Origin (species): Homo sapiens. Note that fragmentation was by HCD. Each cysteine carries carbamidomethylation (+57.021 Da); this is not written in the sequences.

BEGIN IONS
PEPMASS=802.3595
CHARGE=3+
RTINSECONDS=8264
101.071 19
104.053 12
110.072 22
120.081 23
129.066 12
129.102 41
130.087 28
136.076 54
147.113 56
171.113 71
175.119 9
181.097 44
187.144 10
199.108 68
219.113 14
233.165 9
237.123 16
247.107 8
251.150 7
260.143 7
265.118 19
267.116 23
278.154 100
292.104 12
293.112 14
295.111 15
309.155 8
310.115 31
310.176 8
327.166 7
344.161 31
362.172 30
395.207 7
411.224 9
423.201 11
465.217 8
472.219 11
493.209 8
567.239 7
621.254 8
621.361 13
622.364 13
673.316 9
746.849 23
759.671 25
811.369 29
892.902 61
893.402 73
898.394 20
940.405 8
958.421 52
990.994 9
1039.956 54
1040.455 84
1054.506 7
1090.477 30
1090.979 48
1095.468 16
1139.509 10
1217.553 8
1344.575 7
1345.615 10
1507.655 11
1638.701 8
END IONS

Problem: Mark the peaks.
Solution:
m/z 101.071: a2+
m/z 104.053: imm. M
m/z 120.081: imm. F
m/z 129.066: b2+
m/z 129.102: y1-H2O+
m/z 130.087: y1-NH3+
m/z 136.076: imm. Y
m/z 147.113: y1+
m/z 171.113: int PT-CO
m/z 181.097: int PT-H2O
m/z 199.108: int PT
m/z 237.123: int TY-CO
m/z 247.107: int TY-H2O
m/z 260.143: y2-H2O+
m/z 265.118: int TY
m/z 267.116: int YM-CO
m/z 278.154: y2+
m/z 293.112: int YE
m/z 295.111: int YM
m/z 309.155: b4-H2O+
m/z 327.166: b4+
m/z 344.161: int PTY-H2O
m/z 362.172: int PTY
m/z 472.219: b5-H2O+
m/z 493.209: int PTYM
m/z 567.239: y5+
m/z 621.254: int PSFSSD
m/z 673.316: y11++
m/z 746.849: y12++
m/z 759.671: y18+++
m/z 811.369: y13++
m/z 892.902: y14++
m/z 893.402: y14++ 13C
m/z 898.394: y8+
m/z 958.421: y15++
m/z 1039.956: y16++
m/z 1040.455: y16++ 13C
m/z 1054.506: y9+
m/z 1090.477: y17++
m/z 1090.979: y17++ 13C
m/z 1217.553: y10+
m/z 1345.615: y11+
m/z 1507.655: b12+

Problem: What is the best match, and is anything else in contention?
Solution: GAPTYMYEFQYRPSFSSDMK, confident
Probably co-isolated: GDHLFALLSSETHQEDPITYK, charge 3, m/z 801.06; its peaks: b3+ 310.115, y2+ 310.176, y3+ 411.224, b4+ 423.201, y5+ 621.361